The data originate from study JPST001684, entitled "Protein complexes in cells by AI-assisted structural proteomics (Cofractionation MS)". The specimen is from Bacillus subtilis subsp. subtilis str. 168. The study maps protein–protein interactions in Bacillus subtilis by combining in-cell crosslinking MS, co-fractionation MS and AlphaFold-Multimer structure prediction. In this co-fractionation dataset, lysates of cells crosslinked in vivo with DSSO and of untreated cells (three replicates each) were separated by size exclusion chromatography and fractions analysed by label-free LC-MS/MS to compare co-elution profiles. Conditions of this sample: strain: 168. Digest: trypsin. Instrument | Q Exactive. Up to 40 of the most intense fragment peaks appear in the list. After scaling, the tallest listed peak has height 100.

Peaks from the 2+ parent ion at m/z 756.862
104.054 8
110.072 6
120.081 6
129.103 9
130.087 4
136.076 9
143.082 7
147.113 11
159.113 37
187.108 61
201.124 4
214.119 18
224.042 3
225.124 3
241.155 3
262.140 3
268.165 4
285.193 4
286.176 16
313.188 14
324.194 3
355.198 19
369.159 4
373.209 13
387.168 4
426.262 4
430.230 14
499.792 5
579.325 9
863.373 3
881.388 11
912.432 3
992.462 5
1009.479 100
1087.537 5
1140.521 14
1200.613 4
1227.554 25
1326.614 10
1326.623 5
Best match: SVVSMPSMDRFEK
Match confidence: 99%
Calculated mass: 1511.7112 Da; Bond coverage: 7 of 12; Protein match: Transketolase (tkt, P45694); Location: 581-593; Measured neutral mass: 1511.709 Da; Specificity: one end was not made by the enzyme
Annotated peaks: 104.054 (immonium M); 120.081 (immonium F); 129.103 (y1-H2O); 130.087 (y1-NH3); 147.113 (y1); 159.113 (a2); 187.108 (b2); 268.165 (b3-H2O); 286.176 (b3); 355.198 (b4-H2O); 373.209 (b4); 579.325 (y4); 912.432 (y7); 992.462 (y8-NH3); 1009.479 (y8); 1140.521 (y9); 1227.554 (y10); 1326.614 (y11)